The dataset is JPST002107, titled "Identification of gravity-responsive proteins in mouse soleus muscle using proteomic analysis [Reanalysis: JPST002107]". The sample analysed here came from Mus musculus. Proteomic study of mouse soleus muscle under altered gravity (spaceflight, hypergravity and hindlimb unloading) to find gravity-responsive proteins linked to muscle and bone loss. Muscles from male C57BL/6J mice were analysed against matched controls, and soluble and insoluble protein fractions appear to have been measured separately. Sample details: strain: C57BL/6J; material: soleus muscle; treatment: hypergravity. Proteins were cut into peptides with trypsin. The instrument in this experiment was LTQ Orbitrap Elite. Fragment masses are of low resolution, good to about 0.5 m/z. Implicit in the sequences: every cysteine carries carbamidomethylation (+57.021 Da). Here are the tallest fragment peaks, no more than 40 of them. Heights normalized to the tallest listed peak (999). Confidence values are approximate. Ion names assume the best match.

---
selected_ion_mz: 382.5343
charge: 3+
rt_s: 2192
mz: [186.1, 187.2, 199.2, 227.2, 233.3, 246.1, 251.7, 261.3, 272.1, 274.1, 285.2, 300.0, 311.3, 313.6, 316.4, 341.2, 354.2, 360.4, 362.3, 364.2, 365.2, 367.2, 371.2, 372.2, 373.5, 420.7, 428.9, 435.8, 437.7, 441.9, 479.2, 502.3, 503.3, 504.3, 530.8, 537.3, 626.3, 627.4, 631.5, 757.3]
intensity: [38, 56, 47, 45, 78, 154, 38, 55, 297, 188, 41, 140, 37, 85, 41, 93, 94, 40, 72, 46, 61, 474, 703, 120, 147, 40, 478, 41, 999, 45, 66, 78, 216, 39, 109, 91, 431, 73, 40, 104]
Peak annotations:
* 272.1 = y2
* 371.2 = y3
* 186.1 = y3²⁺
* 502.3 = y4
* 251.7 = y4²⁺
* 227.2 = b2
* 341.2 = b3
* 437.7 = b7²⁺
* 354.2 = y3-NH3
* 479.2 = b4-H2O
* 626.3 = b5-H2O
* 313.6 = b5-H2O²⁺
* 757.3 = b6-H2O
* 428.9 = b7-H2O²⁺
* 199.2 = a2
* 372.2 = y3 13C
* 627.4 = b5-H2O 13C
Potential peptides:
* EPNRFMVPR | fairly high
Mods: none
Precursor mass error: -0.1 ppm
Share of listed intensity explained: 63%
Backbone bonds with an ion: 5 of 8
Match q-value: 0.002
Species: Mus musculus
Precursor neutral mass: 1144.581 Da